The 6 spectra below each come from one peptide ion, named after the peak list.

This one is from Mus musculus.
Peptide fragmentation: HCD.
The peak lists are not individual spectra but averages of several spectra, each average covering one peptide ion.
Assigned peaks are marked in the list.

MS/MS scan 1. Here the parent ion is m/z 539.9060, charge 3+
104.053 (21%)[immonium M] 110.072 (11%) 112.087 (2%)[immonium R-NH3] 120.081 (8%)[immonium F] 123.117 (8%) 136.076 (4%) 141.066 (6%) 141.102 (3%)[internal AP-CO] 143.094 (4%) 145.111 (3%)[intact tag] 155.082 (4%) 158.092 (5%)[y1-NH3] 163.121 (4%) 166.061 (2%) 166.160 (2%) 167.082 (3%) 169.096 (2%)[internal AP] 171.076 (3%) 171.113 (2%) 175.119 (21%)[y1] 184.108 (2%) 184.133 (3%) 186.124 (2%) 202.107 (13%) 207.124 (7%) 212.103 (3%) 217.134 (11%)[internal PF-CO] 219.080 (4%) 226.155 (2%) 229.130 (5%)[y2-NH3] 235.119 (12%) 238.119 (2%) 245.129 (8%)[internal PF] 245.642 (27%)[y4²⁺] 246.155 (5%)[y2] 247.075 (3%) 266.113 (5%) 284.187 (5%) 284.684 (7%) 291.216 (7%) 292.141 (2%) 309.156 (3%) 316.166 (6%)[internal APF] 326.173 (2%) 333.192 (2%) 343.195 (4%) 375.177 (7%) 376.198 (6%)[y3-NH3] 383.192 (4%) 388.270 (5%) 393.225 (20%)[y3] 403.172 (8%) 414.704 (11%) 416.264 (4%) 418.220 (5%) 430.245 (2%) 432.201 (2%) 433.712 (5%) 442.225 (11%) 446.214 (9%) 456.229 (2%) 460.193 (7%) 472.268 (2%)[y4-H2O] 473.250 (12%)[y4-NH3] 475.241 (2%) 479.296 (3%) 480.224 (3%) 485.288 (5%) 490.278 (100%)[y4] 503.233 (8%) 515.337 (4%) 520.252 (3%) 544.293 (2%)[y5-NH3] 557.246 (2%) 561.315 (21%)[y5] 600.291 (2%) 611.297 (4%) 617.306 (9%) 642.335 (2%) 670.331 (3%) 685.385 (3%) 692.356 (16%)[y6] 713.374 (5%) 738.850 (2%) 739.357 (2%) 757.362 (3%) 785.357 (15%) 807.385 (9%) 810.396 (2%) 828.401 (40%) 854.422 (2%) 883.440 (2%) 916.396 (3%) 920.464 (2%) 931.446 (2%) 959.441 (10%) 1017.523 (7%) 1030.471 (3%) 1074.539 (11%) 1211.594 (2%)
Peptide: [iTRAQ4plex]-SQQC[Carbamidomethyl]T[Phospho]PMAPFAR (95%)

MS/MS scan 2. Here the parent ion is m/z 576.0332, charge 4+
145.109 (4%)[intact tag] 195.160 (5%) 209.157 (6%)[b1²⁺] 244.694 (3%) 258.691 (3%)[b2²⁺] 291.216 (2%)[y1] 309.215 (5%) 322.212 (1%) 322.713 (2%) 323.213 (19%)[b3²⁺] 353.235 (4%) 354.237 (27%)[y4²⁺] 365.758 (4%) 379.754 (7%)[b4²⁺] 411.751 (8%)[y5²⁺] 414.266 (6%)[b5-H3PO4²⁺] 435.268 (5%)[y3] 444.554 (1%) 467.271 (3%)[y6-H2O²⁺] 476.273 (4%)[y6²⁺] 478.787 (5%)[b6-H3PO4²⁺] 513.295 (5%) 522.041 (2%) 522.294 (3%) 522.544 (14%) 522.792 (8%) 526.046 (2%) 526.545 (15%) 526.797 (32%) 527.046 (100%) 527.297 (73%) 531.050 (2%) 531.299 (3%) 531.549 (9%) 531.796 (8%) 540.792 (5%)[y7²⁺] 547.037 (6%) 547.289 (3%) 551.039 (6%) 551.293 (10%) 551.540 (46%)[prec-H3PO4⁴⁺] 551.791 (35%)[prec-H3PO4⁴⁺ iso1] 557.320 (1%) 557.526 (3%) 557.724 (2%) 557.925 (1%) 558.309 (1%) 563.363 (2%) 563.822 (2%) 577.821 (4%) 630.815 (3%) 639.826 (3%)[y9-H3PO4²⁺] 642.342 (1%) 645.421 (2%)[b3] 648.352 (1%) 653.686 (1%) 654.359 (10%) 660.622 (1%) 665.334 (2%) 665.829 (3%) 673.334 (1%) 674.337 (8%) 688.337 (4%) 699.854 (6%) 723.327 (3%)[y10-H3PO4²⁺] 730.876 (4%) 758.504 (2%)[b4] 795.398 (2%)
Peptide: [iTRAQ4plex]-K[iTRAQ4plex]VELS[Phospho]ES[Phospho]EEDK[iTRAQ4plex]GSK[iTRAQ4plex] (99%)

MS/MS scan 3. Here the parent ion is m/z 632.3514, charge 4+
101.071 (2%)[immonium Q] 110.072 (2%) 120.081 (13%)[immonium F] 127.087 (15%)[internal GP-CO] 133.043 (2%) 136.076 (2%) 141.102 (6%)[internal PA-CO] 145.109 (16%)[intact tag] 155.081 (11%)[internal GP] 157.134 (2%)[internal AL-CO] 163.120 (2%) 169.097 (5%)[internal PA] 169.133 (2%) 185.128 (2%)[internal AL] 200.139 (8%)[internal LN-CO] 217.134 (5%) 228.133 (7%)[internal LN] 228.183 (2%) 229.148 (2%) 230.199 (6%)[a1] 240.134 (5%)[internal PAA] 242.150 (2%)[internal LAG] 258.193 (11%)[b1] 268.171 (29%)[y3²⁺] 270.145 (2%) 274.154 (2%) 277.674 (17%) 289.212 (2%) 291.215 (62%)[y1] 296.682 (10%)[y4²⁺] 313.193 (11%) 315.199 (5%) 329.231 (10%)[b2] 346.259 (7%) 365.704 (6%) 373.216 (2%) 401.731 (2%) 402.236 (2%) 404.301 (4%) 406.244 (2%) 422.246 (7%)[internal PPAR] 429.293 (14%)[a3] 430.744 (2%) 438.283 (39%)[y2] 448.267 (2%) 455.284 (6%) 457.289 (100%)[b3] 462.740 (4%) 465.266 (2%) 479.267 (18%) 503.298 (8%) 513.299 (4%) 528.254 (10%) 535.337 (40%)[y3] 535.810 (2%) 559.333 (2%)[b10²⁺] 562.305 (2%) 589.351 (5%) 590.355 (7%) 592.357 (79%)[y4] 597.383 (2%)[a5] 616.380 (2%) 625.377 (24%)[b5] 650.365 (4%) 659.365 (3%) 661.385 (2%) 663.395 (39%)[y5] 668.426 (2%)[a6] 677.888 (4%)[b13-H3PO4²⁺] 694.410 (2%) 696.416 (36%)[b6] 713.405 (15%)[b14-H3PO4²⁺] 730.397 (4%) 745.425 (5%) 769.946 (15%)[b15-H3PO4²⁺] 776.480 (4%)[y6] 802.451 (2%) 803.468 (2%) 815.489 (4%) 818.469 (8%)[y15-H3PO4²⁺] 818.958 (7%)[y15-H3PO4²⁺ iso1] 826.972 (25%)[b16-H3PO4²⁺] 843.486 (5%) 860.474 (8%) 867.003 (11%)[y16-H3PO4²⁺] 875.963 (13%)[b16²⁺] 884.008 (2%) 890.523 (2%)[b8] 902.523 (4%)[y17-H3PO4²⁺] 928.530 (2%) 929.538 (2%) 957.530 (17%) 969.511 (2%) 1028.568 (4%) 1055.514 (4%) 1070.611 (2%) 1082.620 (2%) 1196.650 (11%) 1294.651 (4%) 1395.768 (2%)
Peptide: [iTRAQ4plex]-IAQPAAPPARPAS[Phospho]ALNLAGPFK[iTRAQ4plex] (99%)

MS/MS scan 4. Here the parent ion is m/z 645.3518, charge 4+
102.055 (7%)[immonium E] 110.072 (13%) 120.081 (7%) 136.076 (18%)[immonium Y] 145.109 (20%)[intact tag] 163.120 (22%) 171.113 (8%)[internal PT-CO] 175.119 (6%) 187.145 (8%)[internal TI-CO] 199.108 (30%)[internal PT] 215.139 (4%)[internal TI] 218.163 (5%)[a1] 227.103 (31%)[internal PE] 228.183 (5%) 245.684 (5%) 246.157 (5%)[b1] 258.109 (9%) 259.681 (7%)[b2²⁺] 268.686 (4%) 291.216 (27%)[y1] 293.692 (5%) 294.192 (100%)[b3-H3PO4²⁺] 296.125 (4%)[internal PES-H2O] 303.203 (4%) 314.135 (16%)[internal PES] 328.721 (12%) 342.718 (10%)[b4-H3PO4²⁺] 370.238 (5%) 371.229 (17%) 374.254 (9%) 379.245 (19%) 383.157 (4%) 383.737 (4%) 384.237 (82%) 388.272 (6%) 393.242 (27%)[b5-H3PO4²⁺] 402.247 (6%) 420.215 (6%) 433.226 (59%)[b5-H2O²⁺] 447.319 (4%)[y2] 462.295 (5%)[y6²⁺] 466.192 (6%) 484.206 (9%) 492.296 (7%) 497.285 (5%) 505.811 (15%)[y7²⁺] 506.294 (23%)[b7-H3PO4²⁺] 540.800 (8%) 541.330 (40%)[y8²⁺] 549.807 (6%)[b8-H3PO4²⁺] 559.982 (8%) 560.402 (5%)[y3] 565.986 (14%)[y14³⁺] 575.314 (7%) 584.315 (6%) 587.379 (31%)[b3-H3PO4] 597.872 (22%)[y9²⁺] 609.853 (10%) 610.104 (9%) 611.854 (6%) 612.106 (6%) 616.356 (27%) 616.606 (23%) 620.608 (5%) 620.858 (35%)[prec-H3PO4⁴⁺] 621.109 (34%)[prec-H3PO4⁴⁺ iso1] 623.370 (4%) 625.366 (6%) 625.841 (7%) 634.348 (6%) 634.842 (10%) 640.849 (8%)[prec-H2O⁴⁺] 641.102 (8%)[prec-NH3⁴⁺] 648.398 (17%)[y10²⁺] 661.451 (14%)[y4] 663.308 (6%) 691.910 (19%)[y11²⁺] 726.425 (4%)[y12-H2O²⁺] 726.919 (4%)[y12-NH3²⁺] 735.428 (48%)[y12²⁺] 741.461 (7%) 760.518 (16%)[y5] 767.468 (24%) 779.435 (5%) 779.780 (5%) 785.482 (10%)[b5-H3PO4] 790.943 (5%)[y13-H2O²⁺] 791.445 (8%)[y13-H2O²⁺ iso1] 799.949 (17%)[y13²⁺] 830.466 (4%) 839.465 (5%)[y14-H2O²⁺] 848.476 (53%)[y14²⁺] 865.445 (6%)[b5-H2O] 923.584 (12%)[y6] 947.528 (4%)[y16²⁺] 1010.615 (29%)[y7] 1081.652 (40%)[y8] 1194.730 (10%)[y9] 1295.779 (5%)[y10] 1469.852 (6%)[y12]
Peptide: [iTRAQ4plex]-TK[iTRAQ4plex]S[Phospho]PTPESSTIASYVTLRK[iTRAQ4plex] (98%)

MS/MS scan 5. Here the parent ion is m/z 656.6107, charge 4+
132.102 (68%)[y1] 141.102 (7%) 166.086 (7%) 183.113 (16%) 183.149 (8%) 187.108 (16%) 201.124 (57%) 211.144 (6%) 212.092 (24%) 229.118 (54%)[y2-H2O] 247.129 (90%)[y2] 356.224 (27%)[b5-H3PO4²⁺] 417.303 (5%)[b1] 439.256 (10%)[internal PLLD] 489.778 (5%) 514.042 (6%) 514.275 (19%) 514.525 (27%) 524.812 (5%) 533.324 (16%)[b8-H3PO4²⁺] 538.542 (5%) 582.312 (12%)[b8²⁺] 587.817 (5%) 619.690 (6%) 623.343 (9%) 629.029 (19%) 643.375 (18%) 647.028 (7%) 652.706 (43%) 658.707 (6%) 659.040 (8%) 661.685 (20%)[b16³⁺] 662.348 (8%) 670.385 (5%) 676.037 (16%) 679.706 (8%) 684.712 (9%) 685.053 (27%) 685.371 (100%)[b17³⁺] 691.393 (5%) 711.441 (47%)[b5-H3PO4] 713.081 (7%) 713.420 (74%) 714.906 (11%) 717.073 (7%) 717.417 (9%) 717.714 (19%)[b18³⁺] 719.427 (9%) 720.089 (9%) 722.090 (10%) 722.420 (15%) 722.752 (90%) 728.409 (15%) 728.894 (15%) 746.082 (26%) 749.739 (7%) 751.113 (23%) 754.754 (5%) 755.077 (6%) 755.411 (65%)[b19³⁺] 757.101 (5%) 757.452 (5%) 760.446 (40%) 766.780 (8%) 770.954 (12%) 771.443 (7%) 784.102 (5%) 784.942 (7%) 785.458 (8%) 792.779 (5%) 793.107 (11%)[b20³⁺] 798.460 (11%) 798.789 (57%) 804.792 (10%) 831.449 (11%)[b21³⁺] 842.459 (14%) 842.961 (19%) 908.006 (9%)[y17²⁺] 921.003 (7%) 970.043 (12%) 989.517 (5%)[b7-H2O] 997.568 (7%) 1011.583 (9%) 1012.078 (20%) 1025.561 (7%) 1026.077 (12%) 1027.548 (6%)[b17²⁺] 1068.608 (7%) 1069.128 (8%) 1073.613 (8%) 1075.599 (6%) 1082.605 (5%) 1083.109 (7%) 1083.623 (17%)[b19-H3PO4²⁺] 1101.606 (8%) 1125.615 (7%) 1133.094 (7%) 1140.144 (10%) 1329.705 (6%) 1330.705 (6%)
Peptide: [iTRAQ4plex]-K[iTRAQ4plex]GPAS[Phospho]PTRPAAPRPTEAPLLDL (90%)

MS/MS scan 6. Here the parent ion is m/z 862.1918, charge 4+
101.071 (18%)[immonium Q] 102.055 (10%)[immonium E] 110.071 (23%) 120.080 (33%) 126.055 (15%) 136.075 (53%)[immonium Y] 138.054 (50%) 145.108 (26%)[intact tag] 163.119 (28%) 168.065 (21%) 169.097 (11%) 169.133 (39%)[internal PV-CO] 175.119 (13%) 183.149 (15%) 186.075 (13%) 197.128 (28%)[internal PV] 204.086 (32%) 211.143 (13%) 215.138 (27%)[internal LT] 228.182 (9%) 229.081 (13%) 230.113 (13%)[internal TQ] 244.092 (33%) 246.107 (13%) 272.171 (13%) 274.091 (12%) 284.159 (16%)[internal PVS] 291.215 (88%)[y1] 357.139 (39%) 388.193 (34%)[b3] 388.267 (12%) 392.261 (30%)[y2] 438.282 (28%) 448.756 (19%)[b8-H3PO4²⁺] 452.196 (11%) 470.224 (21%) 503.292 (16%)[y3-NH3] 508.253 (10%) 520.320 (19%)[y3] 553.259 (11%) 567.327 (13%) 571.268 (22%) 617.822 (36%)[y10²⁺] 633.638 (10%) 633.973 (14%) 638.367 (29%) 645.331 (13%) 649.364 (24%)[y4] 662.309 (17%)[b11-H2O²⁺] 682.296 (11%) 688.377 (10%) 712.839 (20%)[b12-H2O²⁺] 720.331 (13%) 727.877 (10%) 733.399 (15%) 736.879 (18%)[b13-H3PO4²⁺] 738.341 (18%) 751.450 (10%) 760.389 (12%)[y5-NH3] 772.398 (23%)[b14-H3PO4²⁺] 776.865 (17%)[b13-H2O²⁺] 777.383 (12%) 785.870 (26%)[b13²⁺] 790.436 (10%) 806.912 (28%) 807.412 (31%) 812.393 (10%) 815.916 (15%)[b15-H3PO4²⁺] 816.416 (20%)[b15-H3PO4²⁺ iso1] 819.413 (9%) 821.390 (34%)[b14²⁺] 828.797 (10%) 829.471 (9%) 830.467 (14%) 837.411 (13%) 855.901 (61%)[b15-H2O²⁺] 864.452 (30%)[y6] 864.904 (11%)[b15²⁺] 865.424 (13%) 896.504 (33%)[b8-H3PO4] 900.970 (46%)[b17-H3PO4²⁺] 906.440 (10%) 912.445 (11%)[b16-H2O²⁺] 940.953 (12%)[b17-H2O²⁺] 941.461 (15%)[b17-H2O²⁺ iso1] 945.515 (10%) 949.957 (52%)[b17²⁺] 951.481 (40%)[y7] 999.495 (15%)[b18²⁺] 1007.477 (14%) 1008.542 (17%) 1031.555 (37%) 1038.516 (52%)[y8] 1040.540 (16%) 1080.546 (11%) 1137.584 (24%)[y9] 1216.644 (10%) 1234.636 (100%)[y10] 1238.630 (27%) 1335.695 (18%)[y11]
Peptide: [iTRAQ4plex]-GADILRGS[Phospho]PSYTQASLGVLTPVSSSQEQTK[iTRAQ4plex] (95%)